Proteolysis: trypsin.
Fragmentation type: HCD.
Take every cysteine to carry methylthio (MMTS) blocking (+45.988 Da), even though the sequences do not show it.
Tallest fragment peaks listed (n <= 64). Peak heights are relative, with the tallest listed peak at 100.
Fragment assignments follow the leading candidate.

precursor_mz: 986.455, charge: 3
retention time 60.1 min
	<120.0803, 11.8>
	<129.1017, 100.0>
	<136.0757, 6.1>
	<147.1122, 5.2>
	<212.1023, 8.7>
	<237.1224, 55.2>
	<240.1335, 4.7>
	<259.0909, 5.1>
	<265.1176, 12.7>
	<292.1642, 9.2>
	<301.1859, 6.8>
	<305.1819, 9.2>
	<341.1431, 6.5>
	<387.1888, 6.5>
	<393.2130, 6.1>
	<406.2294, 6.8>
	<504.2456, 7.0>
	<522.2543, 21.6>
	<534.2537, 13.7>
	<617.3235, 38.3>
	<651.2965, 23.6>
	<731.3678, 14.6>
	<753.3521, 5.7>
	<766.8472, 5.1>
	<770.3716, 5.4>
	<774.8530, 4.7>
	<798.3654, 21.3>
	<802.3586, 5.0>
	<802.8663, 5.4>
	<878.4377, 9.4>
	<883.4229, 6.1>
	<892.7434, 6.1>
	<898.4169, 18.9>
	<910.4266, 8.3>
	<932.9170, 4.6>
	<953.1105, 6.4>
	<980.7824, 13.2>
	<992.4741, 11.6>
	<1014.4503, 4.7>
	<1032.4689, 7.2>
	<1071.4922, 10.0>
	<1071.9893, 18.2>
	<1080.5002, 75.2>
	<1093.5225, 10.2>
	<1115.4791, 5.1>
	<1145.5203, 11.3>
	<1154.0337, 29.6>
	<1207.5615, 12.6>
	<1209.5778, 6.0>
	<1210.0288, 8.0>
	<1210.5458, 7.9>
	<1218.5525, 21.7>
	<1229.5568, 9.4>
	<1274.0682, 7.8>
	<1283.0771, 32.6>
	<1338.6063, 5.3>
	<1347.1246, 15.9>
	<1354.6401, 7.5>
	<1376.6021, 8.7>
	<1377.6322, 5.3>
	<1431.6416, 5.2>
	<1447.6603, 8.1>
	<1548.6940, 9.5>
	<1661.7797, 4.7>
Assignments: no ion series assigned
Sequence: no reliable match
Observed mass: 2956.343 Da